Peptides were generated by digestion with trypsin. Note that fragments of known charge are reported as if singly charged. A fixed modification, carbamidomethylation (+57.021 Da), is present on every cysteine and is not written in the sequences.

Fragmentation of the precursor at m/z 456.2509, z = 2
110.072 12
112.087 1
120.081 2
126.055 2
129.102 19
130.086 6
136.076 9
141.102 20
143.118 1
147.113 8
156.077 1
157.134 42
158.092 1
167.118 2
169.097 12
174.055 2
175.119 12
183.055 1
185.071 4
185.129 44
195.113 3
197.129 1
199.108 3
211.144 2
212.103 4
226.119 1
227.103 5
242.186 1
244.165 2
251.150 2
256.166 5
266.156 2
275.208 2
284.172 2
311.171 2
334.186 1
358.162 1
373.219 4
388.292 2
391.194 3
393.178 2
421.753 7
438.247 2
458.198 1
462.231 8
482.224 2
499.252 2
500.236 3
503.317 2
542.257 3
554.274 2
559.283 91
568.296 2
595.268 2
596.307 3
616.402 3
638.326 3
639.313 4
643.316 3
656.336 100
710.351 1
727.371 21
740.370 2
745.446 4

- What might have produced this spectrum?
    ALAPPASER (almost certain, 99%)

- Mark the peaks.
  656.336 y6
559.283 y5
185.129 b2
157.134 a2
727.371 y7
141.102 internal AP-CO
169.097 internal AP
175.119 y1
462.231 y4
256.166 b3
639.313 y6-NH3
391.194 y3
195.113 internal PP
542.257 y5-NH3
638.326 y6-H2O
482.224 internal PPASE
167.118 b2-H2O
710.351 y7-NH3
158.092 y1-NH3
112.087 imm R-NH3

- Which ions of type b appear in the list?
  b2 and b3.

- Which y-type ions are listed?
  y1, y3, y4, y5, y6 and y7.